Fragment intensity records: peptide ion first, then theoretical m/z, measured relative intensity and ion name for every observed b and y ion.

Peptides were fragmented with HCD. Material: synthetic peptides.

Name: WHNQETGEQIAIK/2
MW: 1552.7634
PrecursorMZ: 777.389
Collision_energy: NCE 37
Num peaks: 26
147.113 34 y1
260.197 23 y2
324.146 100 b2
331.234 25 y3
398.672 2 b6++
438.188 17 b3
444.318 10 y4
491.704 6 b8++
555.734 5 b9++
566.247 5 b4
572.377 5 y5
684.349 8 y12++
695.290 8 b5
701.419 2 y6
758.441 7 y7
796.337 11 b6
853.359 6 b7
859.488 9 y8
982.401 14 b8
988.531 6 y9
1110.460 19 b9
1116.589 4 y10
1223.544 2 b10
1230.632 11 y11
1294.581 3 b11
1407.665 1 b12

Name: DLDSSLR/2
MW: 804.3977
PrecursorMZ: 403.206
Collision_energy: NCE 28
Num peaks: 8
175.119 6 y1
229.118 14 b2
288.203 3 y2
344.145 2 b3
375.235 5 y3
462.267 34 y4
577.294 100 y5
690.378 2 y6

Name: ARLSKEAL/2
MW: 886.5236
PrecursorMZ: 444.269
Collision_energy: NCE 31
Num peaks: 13
132.102 52 y1
203.139 52 y2
228.146 15 b2
278.682 8 b5++
341.230 4 b3
343.203 74 b6++
378.722 100 b7++
428.262 38 b4
460.277 5 y4
547.309 4 y5
556.357 75 b5
685.399 64 b6
756.436 23 b7

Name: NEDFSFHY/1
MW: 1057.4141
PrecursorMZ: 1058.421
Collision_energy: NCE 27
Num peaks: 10
244.093 5 b2
319.140 100 y2
359.120 10 b3
466.208 31 y3
506.188 9 b4
553.241 25 y4
593.220 10 b5
700.309 31 y5
815.336 15 y6
877.348 52 b7